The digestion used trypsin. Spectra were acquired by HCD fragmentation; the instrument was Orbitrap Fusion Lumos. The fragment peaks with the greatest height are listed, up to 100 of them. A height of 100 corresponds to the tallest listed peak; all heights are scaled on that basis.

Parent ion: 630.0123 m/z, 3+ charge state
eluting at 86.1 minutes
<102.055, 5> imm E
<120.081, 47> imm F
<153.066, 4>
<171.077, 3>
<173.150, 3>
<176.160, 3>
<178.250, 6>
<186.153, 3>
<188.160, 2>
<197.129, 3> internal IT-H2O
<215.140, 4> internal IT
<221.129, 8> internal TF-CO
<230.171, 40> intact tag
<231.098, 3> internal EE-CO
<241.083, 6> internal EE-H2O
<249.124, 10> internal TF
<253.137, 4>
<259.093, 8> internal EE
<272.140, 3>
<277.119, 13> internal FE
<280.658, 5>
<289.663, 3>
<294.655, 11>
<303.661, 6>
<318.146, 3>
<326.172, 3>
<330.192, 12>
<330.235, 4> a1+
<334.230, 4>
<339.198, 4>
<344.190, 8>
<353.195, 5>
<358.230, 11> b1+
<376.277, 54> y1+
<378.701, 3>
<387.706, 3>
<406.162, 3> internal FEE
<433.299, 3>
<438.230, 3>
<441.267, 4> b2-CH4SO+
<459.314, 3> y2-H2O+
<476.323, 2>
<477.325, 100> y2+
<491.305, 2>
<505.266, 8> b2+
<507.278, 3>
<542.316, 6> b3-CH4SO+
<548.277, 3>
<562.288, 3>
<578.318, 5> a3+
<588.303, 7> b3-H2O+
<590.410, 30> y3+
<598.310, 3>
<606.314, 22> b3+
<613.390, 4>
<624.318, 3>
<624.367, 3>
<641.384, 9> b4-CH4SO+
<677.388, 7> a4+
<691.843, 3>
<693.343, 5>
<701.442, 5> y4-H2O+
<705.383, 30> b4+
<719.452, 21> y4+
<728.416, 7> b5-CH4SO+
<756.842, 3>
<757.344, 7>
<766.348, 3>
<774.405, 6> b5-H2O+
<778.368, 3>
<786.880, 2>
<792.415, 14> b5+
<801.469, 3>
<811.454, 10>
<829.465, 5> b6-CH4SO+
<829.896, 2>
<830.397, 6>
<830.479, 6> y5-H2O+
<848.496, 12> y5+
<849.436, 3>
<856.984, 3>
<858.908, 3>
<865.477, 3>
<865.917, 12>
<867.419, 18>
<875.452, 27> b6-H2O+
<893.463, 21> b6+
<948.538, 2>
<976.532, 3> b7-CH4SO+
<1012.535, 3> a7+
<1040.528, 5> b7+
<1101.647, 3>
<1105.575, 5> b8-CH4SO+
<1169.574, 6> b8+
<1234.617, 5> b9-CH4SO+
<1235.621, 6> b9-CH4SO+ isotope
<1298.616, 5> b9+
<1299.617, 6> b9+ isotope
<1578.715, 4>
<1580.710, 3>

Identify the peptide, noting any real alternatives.
(tmt)-QM(ox)TVSTFEEITK(tmt) - near certain

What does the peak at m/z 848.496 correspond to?
The signal at m/z 848.496 is annotated y5+: the last 5 residues (EEITK), charge 1+.

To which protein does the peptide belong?
Large ribosomal subunit protein uL2 (rplB, B8G1W9), residues 15 to 26.